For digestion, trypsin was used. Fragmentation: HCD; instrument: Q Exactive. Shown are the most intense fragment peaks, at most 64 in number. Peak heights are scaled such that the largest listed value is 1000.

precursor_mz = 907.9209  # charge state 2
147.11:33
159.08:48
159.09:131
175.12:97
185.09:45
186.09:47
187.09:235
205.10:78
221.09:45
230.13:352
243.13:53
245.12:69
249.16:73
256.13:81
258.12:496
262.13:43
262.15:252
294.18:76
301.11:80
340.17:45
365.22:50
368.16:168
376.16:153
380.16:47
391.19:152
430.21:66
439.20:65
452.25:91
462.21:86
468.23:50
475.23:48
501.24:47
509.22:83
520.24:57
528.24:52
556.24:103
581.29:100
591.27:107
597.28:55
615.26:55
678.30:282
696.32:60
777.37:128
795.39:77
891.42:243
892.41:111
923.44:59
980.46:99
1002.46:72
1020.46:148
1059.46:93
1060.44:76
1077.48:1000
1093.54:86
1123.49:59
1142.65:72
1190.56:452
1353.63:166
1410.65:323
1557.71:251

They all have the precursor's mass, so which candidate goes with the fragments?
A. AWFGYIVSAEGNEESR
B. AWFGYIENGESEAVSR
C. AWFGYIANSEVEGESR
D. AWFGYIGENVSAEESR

Select D (AWFGYIGENVSAEESR).

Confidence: 0.99
What each peak is: y10 at 1077.48, b2 at 258.12, y11 at 1190.56, a2 at 230.13, y13 at 1410.65, y6 at 678.30, y2 at 262.15, y14 at 1557.71, y8 at 891.42, int. FGY at 368.16, y12 at 1353.63, y3 at 391.19, y9 at 1020.46, immonium W at 159.09, y7 at 777.37, y5 at 591.27, y1 at 175.12, y10-H2O at 1059.46, b4 at 462.21, int. GEN at 301.11, int. FG at 205.10, b7 at 795.39, y10-NH3 at 1060.44, y9-H2O at 1002.46, y2-NH3 at 245.12, y4 at 520.24, int. SA at 159.08, int. GY at 221.09